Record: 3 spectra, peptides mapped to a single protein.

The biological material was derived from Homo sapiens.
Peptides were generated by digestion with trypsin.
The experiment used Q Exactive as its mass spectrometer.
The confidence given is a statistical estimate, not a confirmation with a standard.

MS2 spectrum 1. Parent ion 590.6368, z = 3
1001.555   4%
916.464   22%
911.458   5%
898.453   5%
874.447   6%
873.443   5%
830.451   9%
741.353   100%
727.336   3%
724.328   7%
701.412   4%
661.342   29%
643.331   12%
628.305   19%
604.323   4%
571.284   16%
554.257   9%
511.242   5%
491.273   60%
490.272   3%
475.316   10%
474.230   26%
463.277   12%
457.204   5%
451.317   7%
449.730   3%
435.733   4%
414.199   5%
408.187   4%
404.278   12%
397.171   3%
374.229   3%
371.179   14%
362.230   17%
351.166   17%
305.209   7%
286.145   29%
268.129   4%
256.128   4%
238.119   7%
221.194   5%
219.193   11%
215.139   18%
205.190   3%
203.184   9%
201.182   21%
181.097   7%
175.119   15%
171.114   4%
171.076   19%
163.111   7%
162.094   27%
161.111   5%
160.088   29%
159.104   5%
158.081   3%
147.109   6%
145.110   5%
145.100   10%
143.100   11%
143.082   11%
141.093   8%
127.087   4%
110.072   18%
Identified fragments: y1 +R at 175.119, y3^2 +GE at 181.097, y4 +P[Oxidation] at 474.230, y5 +P at 571.284, y5^2 at 286.145, y6 +G at 628.305, y7 +P[Oxidation] at 741.353, y7^2 at 371.179, y9 +GL at 911.458, b1 +[iTRAQ8plex]-G at 362.230, b2 +E at 491.273, b3 +P[Oxidation] at 604.323, b4 +G at 661.342, b7 +PTG at 916.464, y4-17 at 457.204, y5-17 at 554.257, y7-17 at 724.328, b4-18 at 643.331, b7-18 at 898.453, a2 at 463.277, P[Oxidation]G-28 internal at 143.082, P[Oxidation]G internal at 171.076, GL internal at 171.114, GPT-18 internal at 238.119, GPT internal at 256.128, P[Oxidation]GP internal at 268.129, EP[Oxidation]GP internal at 397.171
Peptide: [iTRAQ8plex]-GEP[Oxidation]GPTGLP[Oxidation]GPP[Oxidation]GER
P(correct): 0.90

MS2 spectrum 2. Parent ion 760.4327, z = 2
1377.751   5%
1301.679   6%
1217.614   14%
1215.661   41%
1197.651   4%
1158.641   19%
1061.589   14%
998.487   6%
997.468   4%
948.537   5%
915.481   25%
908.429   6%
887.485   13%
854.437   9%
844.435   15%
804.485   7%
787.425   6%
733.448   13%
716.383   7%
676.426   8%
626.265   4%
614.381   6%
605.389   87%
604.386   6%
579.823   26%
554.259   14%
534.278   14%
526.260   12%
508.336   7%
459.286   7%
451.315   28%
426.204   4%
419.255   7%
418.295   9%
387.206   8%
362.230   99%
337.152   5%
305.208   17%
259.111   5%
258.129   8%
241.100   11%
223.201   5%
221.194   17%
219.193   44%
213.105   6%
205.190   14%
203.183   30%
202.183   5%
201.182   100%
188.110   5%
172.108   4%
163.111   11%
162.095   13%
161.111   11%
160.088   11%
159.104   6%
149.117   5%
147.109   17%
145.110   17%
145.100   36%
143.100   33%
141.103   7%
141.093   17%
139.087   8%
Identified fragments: y1 +K[iTRAQ8plex] at 451.315, y2 +G at 508.336, y3 +P at 605.389, y4 +A at 676.426, y5 +G at 733.448, y6 +A at 804.485, y8 +GS at 948.537, y9 +P[Oxidation] at 1061.589, y10 +P at 1158.641, y10^2 at 579.823, b1 +[iTRAQ8plex]-G at 362.230, b2 +P at 459.286, b5 +P[Oxidation]GS at 716.383, b6 +A at 787.425, b7 +G at 844.435, b8 +A at 915.481, a8 at 887.485
Peptide: [iTRAQ8plex]-GPP[Oxidation]GSAGAPGK[iTRAQ8plex]
P(correct): 0.90

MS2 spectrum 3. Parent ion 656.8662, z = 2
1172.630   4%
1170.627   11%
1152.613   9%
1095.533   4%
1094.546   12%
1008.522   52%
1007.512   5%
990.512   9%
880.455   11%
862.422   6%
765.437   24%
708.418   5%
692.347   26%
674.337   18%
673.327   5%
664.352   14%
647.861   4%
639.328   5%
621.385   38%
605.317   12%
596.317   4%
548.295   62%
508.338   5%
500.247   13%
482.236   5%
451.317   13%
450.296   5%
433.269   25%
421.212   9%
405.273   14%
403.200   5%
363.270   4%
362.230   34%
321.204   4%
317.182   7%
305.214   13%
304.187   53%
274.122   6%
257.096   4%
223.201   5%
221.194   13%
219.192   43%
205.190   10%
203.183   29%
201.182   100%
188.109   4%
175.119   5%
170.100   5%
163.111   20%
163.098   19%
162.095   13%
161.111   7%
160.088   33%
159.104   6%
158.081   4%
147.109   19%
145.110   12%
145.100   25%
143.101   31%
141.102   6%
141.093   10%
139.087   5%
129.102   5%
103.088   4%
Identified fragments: y1 +K[iTRAQ8plex] at 451.317, y2 +G at 508.338, y3 +P[Oxidation] at 621.385, y4 +S at 708.418, y5 +G at 765.437, y6 +D at 880.455, b1 +[iTRAQ8plex]-G at 362.230, b2 +A at 433.269, b3 +D at 548.295, b4 +G at 605.317, b5 +S at 692.347, b7 +P[Oxidation]G at 862.422, b5-18 at 674.337, a2 at 405.273, a5 at 664.352, precursor-18^2 at 647.861, tag ion at 305.214
Peptide: [iTRAQ8plex]-GADGSP[Oxidation]GK[iTRAQ8plex]
P(correct): 0.90

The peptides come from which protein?
Collagen alpha-1(I) chain (COL1A1, P02452).

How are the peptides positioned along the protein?
GEPGPTGLPGPPGER (473-487), GADGSPGK (752-759), GPPGSAGAPGK (1142-1152).

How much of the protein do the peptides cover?
Out of 1464 residues, 34; that is 2%.